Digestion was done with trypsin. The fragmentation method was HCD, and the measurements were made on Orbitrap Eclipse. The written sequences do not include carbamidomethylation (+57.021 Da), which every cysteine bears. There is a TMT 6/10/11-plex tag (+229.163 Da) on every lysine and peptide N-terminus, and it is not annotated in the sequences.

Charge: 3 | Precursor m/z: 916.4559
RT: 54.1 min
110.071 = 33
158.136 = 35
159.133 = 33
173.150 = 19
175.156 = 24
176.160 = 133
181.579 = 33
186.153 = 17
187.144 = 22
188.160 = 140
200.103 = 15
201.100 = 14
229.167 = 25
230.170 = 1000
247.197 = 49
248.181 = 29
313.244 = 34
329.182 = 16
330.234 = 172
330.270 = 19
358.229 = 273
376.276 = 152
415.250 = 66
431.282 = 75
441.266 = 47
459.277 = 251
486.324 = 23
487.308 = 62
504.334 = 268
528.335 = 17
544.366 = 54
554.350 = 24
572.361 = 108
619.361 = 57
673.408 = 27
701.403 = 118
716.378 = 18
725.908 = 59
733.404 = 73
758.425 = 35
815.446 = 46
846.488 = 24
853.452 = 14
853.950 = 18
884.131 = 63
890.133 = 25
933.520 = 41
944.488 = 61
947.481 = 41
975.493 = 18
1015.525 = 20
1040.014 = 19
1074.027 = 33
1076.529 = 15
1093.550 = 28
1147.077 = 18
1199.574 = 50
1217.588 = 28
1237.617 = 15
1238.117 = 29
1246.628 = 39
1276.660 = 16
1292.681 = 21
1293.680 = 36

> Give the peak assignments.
{"y1": 376.276, "y2": 504.334, "y3": 619.361, "y4": 733.404, "y5": 846.488, "y6": 933.520, "y7": 1093.550, "y8++": 725.908, "b1": 358.229, "b2": 459.277, "b3": 572.361, "b4": 701.403, "b5": 758.425, "b6": 815.446, "b7": 944.488, "b8": 1015.525, "y2-H2O": 486.324, "y2-NH3": 487.308, "y4-NH3": 716.378, "y7-NH3": 1076.529, "y11-H3PO4++": 853.452, "b2-H2O": 441.266, "b3-H2O": 554.350, "b10-H3PO4": 1199.574, "a1": 330.234, "a2": 431.282, "a3": 544.366, "a4": 673.408, "intact tag": 230.170, "y11-H3PO4++ isotope": 853.950}

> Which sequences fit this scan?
{"QTIEGGEAS(ph)DKCSINDQK": "99%"}

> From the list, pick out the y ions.
y1, y2, y3, y4, y5, y6, y7 and y8.